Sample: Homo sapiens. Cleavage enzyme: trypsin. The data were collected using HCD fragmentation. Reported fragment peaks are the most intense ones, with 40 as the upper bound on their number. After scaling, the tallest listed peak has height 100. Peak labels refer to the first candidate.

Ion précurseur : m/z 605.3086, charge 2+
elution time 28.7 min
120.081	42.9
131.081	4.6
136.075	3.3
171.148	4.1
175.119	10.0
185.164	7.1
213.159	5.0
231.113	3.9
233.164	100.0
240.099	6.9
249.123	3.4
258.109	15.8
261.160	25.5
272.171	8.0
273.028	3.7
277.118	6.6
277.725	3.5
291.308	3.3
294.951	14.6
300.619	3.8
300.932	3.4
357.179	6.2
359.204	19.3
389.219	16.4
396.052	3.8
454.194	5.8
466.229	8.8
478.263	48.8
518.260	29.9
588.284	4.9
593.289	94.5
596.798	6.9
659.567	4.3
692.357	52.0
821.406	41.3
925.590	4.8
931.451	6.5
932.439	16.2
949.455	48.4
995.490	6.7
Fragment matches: 120.08 -> imm F, 175.12 -> y1, 233.16 -> a2, 240.10 -> int QE-H2O, 258.11 -> int QE, 261.16 -> b2, 357.18 -> int QEV, 359.20 -> y3-H2O, 389.22 -> b3, 466.23 -> y8-H2O++, 478.26 -> y4, 518.26 -> b4, 593.29 -> y5, 596.80 -> parent-NH3++, 692.36 -> y6, 821.41 -> y7, 931.45 -> y8-H2O, 932.44 -> y8-NH3, 949.46 -> y8
First choice: FIQEVN[Deamidated]TTTR (confident, 99%)
Modifications: deamidation on N6 | Calculated mass: 1208.6037 Da | Precursor error: -0.9 ppm | Intensity explained: 85% | Protein match: Fibronectin type III domain-containing protein 5 (FNDC5, Q8NAU1) | Taxon: Homo sapiens | Neutral mass: 1208.603 Da